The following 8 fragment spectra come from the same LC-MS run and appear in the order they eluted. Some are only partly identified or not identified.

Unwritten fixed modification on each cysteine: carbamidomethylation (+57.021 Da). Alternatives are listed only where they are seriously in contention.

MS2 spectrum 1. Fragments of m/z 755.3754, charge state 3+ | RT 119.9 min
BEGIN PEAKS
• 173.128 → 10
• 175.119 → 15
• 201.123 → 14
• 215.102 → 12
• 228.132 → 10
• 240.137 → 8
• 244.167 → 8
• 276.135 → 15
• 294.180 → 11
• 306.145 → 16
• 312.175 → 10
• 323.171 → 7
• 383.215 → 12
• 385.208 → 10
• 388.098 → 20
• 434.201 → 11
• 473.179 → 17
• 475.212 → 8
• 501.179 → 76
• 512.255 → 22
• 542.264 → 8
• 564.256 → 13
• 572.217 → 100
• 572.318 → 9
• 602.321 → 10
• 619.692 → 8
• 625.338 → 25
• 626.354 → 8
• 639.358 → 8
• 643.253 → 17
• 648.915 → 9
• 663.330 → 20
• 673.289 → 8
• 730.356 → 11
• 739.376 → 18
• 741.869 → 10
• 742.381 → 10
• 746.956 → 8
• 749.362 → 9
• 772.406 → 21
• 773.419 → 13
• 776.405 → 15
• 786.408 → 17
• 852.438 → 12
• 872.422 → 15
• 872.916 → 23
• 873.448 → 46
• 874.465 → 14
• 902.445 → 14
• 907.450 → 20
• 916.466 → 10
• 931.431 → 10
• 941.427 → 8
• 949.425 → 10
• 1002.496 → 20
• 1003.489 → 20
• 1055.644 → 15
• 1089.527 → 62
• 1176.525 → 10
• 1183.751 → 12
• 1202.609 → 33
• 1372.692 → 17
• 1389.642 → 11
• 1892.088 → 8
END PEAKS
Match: TGFQQMAQGLLSETFLEAHR, probability 0.99
Monoisotopic mass: 2263.1056 Da | Cleavages seen: 13 of 19 | Taxon: Cricetulus griseus | Observed mass: 2263.104 Da | Order taken from the database: T1-F3, Q5-M6, A7-L10
What each peak is:
175.119 → y1
312.175 → y2
383.215 → y3
512.255 → y4
625.338 → y5
772.406 → y6
873.448 → y7
1002.496 → y8
1089.527 → y9
1202.609 → y10
786.408 → y14(2+)
306.145 → b3
434.201 → b4
742.381 → y13-NH3(2+)
907.450 → y16-NH3(2+)
749.362 → precursor-H2O(3+)

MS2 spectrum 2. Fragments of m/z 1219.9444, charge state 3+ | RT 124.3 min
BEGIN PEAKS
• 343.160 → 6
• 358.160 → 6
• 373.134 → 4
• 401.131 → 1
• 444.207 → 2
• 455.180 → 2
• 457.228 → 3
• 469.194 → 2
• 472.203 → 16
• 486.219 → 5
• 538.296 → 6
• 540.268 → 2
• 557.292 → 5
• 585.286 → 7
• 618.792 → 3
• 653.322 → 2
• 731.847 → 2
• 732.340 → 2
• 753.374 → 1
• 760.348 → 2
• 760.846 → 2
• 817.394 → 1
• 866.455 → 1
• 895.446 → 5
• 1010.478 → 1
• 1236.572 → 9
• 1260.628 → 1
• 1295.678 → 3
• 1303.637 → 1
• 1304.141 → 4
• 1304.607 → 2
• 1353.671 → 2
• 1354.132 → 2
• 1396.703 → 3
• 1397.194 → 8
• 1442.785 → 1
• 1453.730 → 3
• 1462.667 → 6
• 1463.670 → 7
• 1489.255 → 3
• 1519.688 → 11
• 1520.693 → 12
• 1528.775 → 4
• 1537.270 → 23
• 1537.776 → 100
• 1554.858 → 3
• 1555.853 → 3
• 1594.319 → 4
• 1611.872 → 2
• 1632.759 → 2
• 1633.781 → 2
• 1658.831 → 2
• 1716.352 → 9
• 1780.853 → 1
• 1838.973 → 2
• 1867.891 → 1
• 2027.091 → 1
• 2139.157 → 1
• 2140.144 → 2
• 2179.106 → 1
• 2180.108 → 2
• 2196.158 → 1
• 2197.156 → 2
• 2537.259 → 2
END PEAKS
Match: VQDEIPALSVSRPQTGLSFLGPEPEDLEDLYSR, probability 0.90
Monoisotopic mass: 3656.8210 Da | Cleavages seen: 15 of 32 | Observed mass: 3656.811 Da | Order taken from the database: V1-D3, P6-A7, S9-V10, S11-R12, P13-F19, P22-E23, P24-E25, L27-E28, L30-R33
What each peak is:
538.296 → y4
653.322 → y5
895.446 → y7
1010.478 → y8
1236.572 → y10
618.792 → y10(2+)
1462.667 → y12
1519.688 → y13
760.348 → y13(2+)
1632.759 → y14
1303.637 → y23(2+)
1396.703 → y25(2+)
1537.270 → y28(2+)
343.160 → b3
472.203 → b4
585.286 → b5
753.374 → b7
866.455 → b8
1295.678 → b12
2139.157 → b20
2196.158 → b21
1528.775 → y28-NH3(2+)
455.180 → b4-NH3
444.207 → a4
557.292 → a5
358.160 → internal-DEI
373.134 → internal-QDE
486.219 → internal-QDEI
760.846 → y13(2+) M+1
1304.141 → y23(2+) M+1
1397.194 → y25(2+) M+1
1463.670 → y12 M+1
1520.693 → y13 M+1
2140.144 → b20 M+1
2197.156 → b21 M+1

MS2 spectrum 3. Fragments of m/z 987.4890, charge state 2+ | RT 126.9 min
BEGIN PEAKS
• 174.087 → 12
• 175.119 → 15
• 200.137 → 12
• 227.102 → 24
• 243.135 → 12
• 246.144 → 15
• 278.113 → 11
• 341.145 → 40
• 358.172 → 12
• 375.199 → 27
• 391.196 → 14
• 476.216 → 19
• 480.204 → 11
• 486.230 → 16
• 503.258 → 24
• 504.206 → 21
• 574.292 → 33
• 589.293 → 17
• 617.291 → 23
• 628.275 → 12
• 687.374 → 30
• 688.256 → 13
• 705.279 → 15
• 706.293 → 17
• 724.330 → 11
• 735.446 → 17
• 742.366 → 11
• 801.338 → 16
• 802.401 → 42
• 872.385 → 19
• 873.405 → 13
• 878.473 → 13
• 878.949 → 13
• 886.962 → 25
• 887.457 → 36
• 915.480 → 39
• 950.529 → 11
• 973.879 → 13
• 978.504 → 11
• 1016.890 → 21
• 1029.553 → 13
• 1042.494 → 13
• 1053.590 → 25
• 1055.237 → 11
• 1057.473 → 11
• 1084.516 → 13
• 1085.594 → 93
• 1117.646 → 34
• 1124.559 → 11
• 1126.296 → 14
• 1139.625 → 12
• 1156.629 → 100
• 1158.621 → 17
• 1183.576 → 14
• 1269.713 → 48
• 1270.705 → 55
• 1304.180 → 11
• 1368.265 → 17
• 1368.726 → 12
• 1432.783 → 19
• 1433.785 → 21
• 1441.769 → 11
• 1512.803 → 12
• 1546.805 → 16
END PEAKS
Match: NSPENYLAGLLDLAQNNK, probability 0.90
Monoisotopic mass: 1972.9854 Da | Cleavages seen: 12 of 17 | Observed mass: 1972.963 Da | Order taken from the database: N1-S2, P3-E4, G9-L10, N16-K18
What each peak is:
375.199 → y3
503.258 → y4
574.292 → y5
687.374 → y6
802.401 → y7
915.480 → y8
1085.594 → y10
1156.629 → y11
1269.713 → y12
1432.783 → y13
1546.805 → y14
886.962 → y16(2+)
705.279 → b6
358.172 → y3-NH3
486.230 → y4-NH3
688.256 → b6-NH3
801.338 → b7-NH3
872.385 → b8-NH3
1042.494 → b10-NH3
174.087 → a2
978.504 → precursor-H2O(2+)
227.102 → internal-PE
278.113 → internal-NY
341.145 → internal-PEN
391.196 → internal-NYL
504.206 → internal-PENY
617.291 → internal-PENYL
887.457 → y16(2+) M+1
1433.785 → y13 M+1

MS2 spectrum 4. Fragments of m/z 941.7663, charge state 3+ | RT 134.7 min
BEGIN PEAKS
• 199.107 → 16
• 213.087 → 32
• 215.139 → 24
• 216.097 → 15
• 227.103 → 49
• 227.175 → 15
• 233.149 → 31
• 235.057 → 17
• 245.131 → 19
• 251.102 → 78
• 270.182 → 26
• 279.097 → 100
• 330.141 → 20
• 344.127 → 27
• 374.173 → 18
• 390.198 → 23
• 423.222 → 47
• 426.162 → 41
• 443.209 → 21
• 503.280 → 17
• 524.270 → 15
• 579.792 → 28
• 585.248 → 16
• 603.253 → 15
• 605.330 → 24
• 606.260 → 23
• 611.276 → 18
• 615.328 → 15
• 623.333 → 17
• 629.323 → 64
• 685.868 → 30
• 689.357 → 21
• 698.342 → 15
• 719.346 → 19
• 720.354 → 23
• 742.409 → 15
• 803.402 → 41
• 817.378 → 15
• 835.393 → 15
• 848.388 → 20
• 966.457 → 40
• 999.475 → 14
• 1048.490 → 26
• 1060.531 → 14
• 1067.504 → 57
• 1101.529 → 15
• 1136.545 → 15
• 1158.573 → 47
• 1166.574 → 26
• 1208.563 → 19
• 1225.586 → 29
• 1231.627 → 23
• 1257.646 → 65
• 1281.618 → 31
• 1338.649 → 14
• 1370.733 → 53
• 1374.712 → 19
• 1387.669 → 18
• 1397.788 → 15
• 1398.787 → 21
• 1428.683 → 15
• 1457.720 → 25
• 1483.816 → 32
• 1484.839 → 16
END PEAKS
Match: SVPDMVYLGSMTNFDVTYNWIQDK, probability 0.90
Monoisotopic mass: 2822.2932 Da | Cleavages seen: 9 of 23 | Observed mass: 2822.277 Da | Order taken from the database: S1-N13, Q22-K24
What each peak is:
390.198 → y3
503.280 → y4
689.357 → y5
803.402 → y6
966.457 → y7
1067.504 → y8
1166.574 → y9
1281.618 → y10
1428.683 → y11
611.276 → b6-H2O

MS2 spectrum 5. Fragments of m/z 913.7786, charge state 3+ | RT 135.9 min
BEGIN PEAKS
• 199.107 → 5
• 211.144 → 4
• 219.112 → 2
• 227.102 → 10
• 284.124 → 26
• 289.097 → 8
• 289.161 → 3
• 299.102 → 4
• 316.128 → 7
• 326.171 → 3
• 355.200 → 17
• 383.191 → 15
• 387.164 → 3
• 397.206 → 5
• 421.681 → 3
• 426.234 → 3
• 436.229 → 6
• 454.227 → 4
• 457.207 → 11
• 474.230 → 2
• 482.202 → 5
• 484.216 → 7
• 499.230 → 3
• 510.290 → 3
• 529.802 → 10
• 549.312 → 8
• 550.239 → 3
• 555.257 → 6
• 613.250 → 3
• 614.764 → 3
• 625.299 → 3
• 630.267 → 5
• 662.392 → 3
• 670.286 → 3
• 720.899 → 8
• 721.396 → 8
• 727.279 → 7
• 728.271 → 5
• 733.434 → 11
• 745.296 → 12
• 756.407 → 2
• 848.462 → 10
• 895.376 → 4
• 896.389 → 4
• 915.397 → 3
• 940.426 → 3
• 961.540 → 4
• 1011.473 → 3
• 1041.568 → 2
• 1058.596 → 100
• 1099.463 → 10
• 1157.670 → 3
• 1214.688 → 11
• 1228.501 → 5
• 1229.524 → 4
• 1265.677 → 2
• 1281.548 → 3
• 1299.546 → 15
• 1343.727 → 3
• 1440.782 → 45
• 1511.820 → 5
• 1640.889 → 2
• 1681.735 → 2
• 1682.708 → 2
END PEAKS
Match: QCPIMDPAWEAPEGVPIDAIIFGGR, probability 0.99
Monoisotopic mass: 2738.3196 Da | Cleavages seen: 18 of 24 | Observed mass: 2738.314 Da | Order taken from the database: Q1-C2, P3-I4, P7-W9, G23-R25
What each peak is:
289.161 → y3
436.229 → y4
549.312 → y5
662.392 → y6
733.434 → y7
848.462 → y8
961.540 → y9
1058.596 → y10
529.802 → y10(2+)
1157.670 → y11
1214.688 → y12
1343.727 → y13
1440.782 → y14
720.899 → y14(2+)
1511.820 → y15
756.407 → y15(2+)
1640.889 → y16
289.097 → b2
499.230 → b4
630.267 → b5
745.296 → b6
1099.463 → b9
1228.501 → b10
1299.546 → b11
1681.735 → b15
1041.568 → y10-NH3
482.202 → b4-NH3
613.250 → b5-NH3
727.279 → b6-H2O
728.271 → b6-NH3
895.376 → b8-H2O
1281.548 → b11-H2O
199.107 → internal-PE-CO
211.144 → internal-PI
227.102 → internal-PE
284.124 → internal-DPA
316.128 → internal-WE
326.171 → internal-PID
383.191 → internal-PEGV
387.164 → internal-AWE
397.206 → internal-PIDA
457.207 → internal-PIMD
484.216 → internal-PAWE
510.290 → internal-PIDAI
555.257 → internal-PAWEA
625.299 → internal-PIMDPA
721.396 → y14(2+) M+1

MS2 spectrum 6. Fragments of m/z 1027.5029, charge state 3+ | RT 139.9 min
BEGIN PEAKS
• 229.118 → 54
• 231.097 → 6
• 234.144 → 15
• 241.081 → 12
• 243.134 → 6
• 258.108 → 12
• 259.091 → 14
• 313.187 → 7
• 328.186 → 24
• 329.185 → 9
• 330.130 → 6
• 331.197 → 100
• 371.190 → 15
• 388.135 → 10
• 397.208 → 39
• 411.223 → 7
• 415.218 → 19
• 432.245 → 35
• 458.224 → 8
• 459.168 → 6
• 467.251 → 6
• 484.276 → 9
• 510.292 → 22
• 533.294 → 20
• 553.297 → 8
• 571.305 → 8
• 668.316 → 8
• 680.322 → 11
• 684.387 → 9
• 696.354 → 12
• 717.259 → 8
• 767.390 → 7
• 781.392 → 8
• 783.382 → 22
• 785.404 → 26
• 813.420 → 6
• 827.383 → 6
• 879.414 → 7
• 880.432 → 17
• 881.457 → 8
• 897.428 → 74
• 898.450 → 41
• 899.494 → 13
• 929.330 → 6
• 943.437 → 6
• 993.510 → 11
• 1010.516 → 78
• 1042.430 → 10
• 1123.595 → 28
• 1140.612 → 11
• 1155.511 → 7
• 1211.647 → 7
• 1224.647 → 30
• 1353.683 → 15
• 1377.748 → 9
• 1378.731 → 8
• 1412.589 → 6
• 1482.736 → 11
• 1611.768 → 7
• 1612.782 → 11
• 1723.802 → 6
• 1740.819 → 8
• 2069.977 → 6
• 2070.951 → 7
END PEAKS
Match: DIVSIQELIEAEEEEETLLNSYTTPSK, probability 0.99
Monoisotopic mass: 3079.4973 Da | Cleavages seen: 20 of 26 | Taxon: Cricetulus griseus | Observed mass: 3079.487 Da | Order taken from the database: D1-I2, I5-E7, L8-E10, S26-K27
What each peak is:
234.144 → y2
331.197 → y3
432.245 → y4
533.294 → y5
696.354 → y6
783.382 → y7
897.428 → y8
1010.516 → y9
1123.595 → y10
1224.647 → y11
1353.683 → y12
1482.736 → y13
1611.768 → y14
1740.819 → y15
229.118 → b2
328.186 → b3
415.218 → b4
785.404 → b7
1140.612 → b10
1211.647 → b11
313.187 → y3-H2O
879.414 → y8-H2O
553.297 → y10-H2O(2+)
397.208 → b4-H2O
510.292 → b5-H2O
767.390 → b7-H2O
881.457 → b8-NH3
231.097 → internal-ET
241.081 → internal-EE-H2O
243.134 → internal-EL
258.108 → internal-QE
259.091 → internal-EE
330.130 → internal-EAE
371.190 → internal-IQE
388.135 → internal-EEE
458.224 → internal-SIQE
459.168 → internal-EAEE
484.276 → internal-IQEL
1612.782 → y14 M+1

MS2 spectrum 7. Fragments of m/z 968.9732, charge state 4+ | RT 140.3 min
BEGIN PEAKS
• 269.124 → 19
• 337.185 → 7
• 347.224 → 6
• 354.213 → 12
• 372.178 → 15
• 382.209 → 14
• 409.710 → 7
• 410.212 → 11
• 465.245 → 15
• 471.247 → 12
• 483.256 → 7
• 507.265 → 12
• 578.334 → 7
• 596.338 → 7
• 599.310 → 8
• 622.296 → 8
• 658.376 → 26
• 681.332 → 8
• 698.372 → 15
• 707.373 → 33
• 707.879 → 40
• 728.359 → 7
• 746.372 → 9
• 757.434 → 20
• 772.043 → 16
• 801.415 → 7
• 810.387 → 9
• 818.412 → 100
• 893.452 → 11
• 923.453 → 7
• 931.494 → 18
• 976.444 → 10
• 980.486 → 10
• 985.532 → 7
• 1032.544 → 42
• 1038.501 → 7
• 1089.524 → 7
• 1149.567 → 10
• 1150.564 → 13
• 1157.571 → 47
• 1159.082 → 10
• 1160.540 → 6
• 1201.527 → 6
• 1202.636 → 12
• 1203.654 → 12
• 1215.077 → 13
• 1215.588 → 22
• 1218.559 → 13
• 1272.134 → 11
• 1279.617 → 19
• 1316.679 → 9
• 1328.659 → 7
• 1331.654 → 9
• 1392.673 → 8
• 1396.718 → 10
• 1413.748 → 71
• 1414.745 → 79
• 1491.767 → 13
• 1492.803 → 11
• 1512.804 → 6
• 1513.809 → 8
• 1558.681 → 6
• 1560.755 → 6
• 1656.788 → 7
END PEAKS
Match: GYQGDPSSALLELLDPEQNANFLDHYLDVPVDLSK, probability 0.90
Monoisotopic mass: 3871.8792 Da | Cleavages seen: 14 of 34 | Taxon: Cricetulus griseus | Observed mass: 3871.864 Da | Order taken from the database: G1-L10, E17-Q18, A20-F22, L23-Y26, L27-D28, P30-D32, L33-K35
What each peak is:
347.224 → y3
658.376 → y6
757.434 → y7
985.532 → y9
1513.809 → y13
923.453 → y16(2+)
980.486 → y17(2+)
1157.571 → y20(2+)
772.043 → y20(3+)
1215.077 → y21(2+)
810.387 → y21(3+)
1392.673 → y24(2+)
976.444 → b10
1089.524 → b11
1218.559 → b12
1331.654 → b13
1656.788 → b16
1201.527 → b12-NH3
1215.588 → y21(2+) M+1

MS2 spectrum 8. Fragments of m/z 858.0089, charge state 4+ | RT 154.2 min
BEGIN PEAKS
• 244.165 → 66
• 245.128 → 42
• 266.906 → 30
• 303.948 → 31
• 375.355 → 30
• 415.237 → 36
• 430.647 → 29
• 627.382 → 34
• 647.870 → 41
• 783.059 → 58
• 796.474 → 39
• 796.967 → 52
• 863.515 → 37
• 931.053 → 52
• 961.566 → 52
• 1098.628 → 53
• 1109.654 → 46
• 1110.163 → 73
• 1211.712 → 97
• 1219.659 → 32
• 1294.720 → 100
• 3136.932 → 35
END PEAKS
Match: LTVSEWLRLLPFLGVLALLGYLAVRPFFPK, probability 0.60
Observed mass: 3428.006 Da
What each peak is:
244.165 → y2
961.566 → y8
1294.720 → y11
647.870 → y11(2+)
796.474 → y14(2+)
931.053 → y17(2+)
1109.654 → y20(2+)
1098.628 → b9
1211.712 → b10
245.128 → internal-PF
627.382 → internal-PFLGVL
1110.163 → y20(2+) M+1

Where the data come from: Organism: Cricetulus griseus. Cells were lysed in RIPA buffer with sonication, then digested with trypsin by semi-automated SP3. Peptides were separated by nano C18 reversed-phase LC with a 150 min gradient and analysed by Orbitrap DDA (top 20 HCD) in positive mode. Recorded for this sample: strain: CHO-K1 (monoclonal antibody producing); material: cells; medium: SFM-II; treatment: temperature shift to 31 °C. Proteins were proteolysed with trypsin. Spectra were acquired by HCD fragmentation; the instrument was Orbitrap Eclipse.